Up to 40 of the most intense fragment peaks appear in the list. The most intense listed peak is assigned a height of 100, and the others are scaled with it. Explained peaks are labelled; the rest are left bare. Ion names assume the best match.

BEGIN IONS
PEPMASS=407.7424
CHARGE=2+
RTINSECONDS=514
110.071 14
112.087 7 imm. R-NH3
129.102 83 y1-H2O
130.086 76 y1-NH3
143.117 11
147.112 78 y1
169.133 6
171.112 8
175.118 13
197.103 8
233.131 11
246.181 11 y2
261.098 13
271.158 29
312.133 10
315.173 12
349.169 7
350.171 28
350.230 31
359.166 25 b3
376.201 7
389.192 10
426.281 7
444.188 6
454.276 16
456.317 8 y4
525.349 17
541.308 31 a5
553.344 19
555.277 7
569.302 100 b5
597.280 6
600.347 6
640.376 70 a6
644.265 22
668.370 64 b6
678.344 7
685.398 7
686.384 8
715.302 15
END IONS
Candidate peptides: {"RSDPLVK": 0.65, "other": 0.35}

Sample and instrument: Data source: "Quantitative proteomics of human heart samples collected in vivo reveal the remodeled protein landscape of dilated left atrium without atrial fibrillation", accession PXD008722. The sample was sourced from Homo sapiens. Sample details: material: right atrium biopsy; clinical group: mitral valve regurgitation; fraction: 12. Proteins were proteolysed with trypsin. Spectra were acquired by HCD fragmentation; the instrument was Q Exactive.